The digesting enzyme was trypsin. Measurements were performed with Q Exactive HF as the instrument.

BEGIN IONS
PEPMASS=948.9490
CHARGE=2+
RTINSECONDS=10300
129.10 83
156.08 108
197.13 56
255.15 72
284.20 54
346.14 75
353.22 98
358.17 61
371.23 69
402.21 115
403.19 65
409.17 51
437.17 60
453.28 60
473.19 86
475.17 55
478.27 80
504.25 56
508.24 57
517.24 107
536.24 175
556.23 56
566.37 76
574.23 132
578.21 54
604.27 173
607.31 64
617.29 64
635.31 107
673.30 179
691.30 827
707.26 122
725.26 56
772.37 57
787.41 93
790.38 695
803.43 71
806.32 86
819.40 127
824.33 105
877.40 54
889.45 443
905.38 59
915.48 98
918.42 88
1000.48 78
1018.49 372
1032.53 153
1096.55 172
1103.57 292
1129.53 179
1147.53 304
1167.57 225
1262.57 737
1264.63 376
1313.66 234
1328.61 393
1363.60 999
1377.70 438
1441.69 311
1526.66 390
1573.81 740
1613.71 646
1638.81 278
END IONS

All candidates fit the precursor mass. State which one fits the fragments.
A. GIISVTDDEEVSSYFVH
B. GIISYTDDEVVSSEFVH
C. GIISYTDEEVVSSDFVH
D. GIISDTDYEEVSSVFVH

Answer: C
b and y ion matches: 7 for A, 10 for B, 16 for C and 7 for D.

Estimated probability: 0.99
Ion assignments:
y1	156.08
y2	255.15
b3	284.20
b4-H2O	353.22
b4	371.23
y3	402.21
internal-SSDF	437.17
internal-DEEV	473.19
internal-TDEE	475.17
y4	517.24
y5	604.27
y6-H2O	673.30
y6	691.30
y7-H2O	772.37
y7	790.38
y8	889.45
y9-H2O	1000.48
y9	1018.49
y10-H2O	1129.53
y10	1147.53
y11	1262.57
y12	1363.60
y13	1526.66
y14	1613.71